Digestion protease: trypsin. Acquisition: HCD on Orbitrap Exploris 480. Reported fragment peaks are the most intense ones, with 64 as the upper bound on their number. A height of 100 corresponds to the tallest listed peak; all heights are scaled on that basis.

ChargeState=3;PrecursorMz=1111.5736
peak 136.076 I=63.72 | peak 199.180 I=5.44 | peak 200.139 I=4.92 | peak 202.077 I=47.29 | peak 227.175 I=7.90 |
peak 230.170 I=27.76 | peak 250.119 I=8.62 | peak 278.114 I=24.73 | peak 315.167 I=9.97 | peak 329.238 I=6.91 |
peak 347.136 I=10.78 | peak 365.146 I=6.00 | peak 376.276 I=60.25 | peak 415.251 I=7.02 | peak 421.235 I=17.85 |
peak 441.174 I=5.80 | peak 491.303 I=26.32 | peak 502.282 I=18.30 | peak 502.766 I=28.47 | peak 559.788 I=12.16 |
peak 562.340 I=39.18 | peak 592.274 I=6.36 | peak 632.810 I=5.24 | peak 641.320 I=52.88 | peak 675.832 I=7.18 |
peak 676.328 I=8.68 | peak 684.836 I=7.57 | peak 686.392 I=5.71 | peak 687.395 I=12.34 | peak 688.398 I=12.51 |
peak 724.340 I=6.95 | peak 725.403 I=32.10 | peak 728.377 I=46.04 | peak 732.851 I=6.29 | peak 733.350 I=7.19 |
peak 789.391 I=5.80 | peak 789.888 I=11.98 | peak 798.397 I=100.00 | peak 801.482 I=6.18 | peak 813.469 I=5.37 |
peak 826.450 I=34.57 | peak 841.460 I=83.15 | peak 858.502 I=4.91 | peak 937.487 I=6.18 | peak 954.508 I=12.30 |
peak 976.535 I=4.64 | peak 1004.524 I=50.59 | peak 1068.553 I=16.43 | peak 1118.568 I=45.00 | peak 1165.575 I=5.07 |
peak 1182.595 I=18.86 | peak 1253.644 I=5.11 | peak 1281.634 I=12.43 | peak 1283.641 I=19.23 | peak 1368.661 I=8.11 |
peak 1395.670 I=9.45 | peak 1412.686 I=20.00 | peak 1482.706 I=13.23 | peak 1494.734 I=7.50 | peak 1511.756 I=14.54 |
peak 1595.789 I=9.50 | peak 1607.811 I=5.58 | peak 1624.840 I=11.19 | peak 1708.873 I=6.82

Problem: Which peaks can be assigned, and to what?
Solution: 136.076 -> immonium Y; 199.180 -> int(LI-CO); 227.175 -> int(LI); 230.170 -> intact tag; 250.119 -> int(YN-CO); 278.114 -> int(YN); 315.167 -> int(SNL); 347.136 -> int(NYS-H2O); 365.146 -> int(NYS); 376.276 -> y1; 415.251 -> b2; 441.174 -> int(YNY); 491.303 -> y2; 502.282 -> b3; 562.340 -> y3; 725.403 -> y4; 728.377 -> b5; 813.469 -> a6; 826.450 -> y5; 841.460 -> b6; 937.487 -> y6-NH3; 954.508 -> y6; 976.535 -> a7; 1004.524 -> b7; 1068.553 -> y7; 1118.568 -> b8; 1165.575 -> y8-NH3; 1182.595 -> y8; 1253.644 -> a9; 1281.634 -> b9; 1283.641 -> y9; 1368.661 -> b10; 1395.670 -> y10-NH3; 1412.686 -> y10; 1482.706 -> b11; 1494.734 -> y11-NH3; 1511.756 -> y11; 1595.789 -> b12; 1607.811 -> y12-NH3; 1624.840 -> y12; 1708.873 -> b13

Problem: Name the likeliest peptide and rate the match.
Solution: {"[TMT6plex]-ANSPELYNYSNLIIVETNNQTYADK[TMT6plex]": "99%"}

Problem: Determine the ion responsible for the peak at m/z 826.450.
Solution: That's y5 at m/z 826.450, in other words the last 5 residues (TYADK), charge 1+.

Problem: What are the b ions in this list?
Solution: b2, b3, b5, b6, b7, b8, b9, b10, b11, b12 and b13.